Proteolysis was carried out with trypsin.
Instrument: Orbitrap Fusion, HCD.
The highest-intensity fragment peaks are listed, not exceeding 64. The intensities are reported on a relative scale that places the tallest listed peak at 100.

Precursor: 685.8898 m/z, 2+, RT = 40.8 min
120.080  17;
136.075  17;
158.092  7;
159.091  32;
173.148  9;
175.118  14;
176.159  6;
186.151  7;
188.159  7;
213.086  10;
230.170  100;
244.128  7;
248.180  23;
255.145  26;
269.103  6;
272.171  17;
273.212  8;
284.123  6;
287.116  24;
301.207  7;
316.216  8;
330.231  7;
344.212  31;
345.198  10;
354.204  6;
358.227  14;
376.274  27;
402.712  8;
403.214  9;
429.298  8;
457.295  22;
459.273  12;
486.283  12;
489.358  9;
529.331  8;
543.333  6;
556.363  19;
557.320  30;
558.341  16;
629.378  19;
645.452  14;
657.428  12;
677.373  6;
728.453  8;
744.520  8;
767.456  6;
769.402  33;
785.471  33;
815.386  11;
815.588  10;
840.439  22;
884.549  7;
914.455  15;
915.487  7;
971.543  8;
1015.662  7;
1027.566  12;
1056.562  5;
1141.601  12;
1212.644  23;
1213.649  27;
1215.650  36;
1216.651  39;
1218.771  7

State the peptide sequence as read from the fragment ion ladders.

The precursor has m/z 685.8898 and charge 2+, which gives a neutral mass of 1369.765 Da.

We read the y series from the C-terminus, starting from water plus a proton (19.018):
y1 175.118: +156.100 = R
y2 272.171: +97.053 = P
y? 1027.566: +755.395 = residues not identified by this step
From: last y ion; to: whole peptide (MH+); difference: 343.21 = N with the terminal +229.16

b series read N-terminus first; origin at a proton (1.007):
b1 344.212: +343.205 = N with the terminal +229.16
b2 457.295: +113.083 = L/I
b3 556.363: +99.068 = V
b5 785.471: +229.108 = possibly Q + T (order not shown)
b6 971.543: +186.072 = W
From the last b ion to the whole peptide (MH+ - H2O): 381.22 = residues not identified by this step

Joining the ladders at b 971.543 and y 272.171: 128.07 = Q

From these steps alone: (tmt)-NLV(229.108 Da)WQPR. Each L may be isoleucine.

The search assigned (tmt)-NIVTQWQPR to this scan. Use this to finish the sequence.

- TQ: calculated 229.106, observed 229.108
Peptide mass: 1369.767 Da (calculated).

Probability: 99%
Assigned peaks: 230.170 -> tag ion; 785.471 -> b5+; 159.091 -> imm W; 344.212 -> b1+; 255.145 -> y2-NH3+; 457.295 -> b2+; 556.363 -> b3+; 272.171 -> y2+; 175.118 -> y1+; 1027.566 -> y8+; 971.543 -> b6+; 429.298 -> a2+; 316.216 -> a1+; 158.092 -> y1-NH3+; 677.373 -> precursor-NH3++; 767.456 -> b5-H2O+